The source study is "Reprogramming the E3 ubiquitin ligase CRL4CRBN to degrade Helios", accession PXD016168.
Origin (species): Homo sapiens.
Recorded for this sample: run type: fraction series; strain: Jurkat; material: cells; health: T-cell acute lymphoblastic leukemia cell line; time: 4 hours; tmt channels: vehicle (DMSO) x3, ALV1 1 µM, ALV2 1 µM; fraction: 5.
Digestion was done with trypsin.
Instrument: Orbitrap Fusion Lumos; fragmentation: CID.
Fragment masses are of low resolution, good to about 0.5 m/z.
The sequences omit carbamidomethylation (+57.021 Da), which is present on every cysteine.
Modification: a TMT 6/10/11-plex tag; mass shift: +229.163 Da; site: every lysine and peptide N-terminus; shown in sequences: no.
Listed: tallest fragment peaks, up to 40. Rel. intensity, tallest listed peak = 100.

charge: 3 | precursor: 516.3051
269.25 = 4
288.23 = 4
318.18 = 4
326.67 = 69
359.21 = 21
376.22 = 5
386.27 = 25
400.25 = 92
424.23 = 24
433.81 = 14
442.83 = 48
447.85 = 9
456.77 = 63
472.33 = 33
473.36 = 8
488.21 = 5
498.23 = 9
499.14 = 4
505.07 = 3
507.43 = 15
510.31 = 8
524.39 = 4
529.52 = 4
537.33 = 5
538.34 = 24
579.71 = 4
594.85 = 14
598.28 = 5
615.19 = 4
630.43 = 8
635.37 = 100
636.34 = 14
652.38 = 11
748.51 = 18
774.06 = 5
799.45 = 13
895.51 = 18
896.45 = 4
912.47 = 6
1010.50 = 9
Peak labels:
269.25	b3++
288.23	y2
318.18	y5++
326.67	b4++
359.21	y3
400.25	b5++
424.23	b2
447.85	b6-H2O++
456.77	b6++
472.33	y4
473.36	y4 M+1
510.31	p-H2O+++
537.33	b3
538.34	b7++
594.85	b8++
630.43	b9++
635.37	y5
636.34	y5 M+1
652.38	b4
748.51	y6
799.45	b5
895.51	y7
896.45	y7 M+1
912.47	b6
1010.50	y8
Suggested sequence: GHIDFIYLALR
Est. probability: 99%
Mods: only the fixed ones
Chemical formula: C71[13C]4H116N17[15N]O17
Explained intensity: 79%
Cleavages seen: 8 of 10
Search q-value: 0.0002
Precursor neutral mass: 1545.893 Da
Residues whose order the peaks leave open: G1-H2, L10-R11